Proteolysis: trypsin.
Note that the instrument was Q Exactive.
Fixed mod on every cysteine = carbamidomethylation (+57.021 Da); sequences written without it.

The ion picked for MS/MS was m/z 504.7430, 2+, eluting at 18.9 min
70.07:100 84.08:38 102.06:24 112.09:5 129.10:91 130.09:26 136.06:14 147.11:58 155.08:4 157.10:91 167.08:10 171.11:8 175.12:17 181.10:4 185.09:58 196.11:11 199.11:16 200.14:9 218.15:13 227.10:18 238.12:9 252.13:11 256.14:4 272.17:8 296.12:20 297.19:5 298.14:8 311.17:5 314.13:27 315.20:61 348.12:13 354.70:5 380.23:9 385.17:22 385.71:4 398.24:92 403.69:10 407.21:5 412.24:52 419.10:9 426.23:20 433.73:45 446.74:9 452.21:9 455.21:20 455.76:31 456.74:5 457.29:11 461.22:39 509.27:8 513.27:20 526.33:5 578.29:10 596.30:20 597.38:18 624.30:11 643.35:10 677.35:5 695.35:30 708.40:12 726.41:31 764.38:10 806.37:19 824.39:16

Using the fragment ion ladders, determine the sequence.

Since the precursor at m/z 504.7430 has charge 2+, its neutral mass is 1007.471 Da.

From the C-terminus, the y series, with water plus one proton (19.018) as its origin:
y1 147.11: +128.09 = K
y2 218.15: +71.04 = A
y3 315.20: +97.05 = P
y ion 695.35: +380.15 = a gap that this step does not resolve
y ion 824.39: +129.04 = E
From the last y ion to the intact peptide (MH+): 184.09 = a gap (could be P + S, in either order)

The b ladder begins at 1.007 (a proton) and is read from the N-terminus:
b2 185.09: +184.08 = a gap (could be P + S, in either order)
b3 314.13: +129.04 = E
b4 385.17: +71.04 = A
b5 513.27: +128.10 = K

Across the two ladders, b 513.27 to the complement of y 315.20: 181.02 = T(+79.97)

Result: [gap 184.08]EAKT(ph)PAK, incomplete where a mass is shown.

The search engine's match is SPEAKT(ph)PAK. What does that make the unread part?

184.08 Da is SP, whose residues add up to 184.085.
Calculated mass 1007.469 Da; observed 1007.471 Da.

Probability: 0.99
Fragment annotation:
  70.07 imm(P)
  398.24 y4-H3PO4
  129.10 y1-H2O
  157.10 a2
  315.20 y3
  185.09 b2
  147.11 y1
  412.24 y8-H3PO4^2
  461.22 y8^2
  84.08 imm(K-NH3)
  455.76 prec-H3PO4^2
  726.41 y7-H3PO4
  695.35 y6
  314.13 b3
  130.09 y1-NH3
  102.06 imm(E)
  385.17 b4
  296.12 b3-H2O
  513.27 b5
  596.30 b6-H3PO4
  426.23 PEAK internal
  806.37 y7-H2O
  597.38 y6-H3PO4
  227.10 PE internal
  199.11 PE-CO internal
  824.39 y7
  218.15 y2
  764.38 b8-H3PO4
  167.08 b2-H2O
  403.69 y7-H2O^2
  452.21 y8-H2O^2
  200.14 y2-H2O
  298.14 PEA internal
  526.33 y5-H3PO4
  297.19 y3-H2O